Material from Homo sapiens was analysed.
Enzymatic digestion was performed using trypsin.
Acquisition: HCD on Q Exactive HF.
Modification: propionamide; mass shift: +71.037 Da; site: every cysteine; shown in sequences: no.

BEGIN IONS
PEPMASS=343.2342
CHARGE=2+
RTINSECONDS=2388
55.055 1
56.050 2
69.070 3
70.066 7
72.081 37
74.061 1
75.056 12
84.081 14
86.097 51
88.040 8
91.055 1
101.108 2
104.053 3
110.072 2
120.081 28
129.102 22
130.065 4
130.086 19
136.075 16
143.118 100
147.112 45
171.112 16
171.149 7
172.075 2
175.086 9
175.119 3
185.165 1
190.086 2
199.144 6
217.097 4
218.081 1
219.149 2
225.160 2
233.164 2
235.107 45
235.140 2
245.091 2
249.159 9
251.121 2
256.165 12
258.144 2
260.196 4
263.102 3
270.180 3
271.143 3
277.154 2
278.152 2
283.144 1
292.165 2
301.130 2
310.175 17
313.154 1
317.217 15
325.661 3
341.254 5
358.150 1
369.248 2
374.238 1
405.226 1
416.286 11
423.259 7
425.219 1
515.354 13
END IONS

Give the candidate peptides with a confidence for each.
  GIVVGIK, probability 95%

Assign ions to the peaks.
72.081 imm V | 84.081 imm K-NH3 | 86.097 imm L/I | 101.108 imm K | 129.102 y1-H2O+ | 130.086 y1-NH3+ | 143.118 a2+ | 147.112 y1+ | 171.112 b2+ | 171.149 int VV-CO | 199.144 int VV | 256.165 int VVG | 260.196 y2+ | 270.180 b3+ | 317.217 y3+ | 341.254 a4+ | 369.248 b4+ | 416.286 y4+ | 515.354 y5+

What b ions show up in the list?
b2, b3 and b4.

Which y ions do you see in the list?
y1, y2, y3, y4 and y5.

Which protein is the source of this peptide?
Fructose-bisphosphate aldolase C (ALDOC, P09972), residues 102 to 108; it is shared, with other genes numbering 1.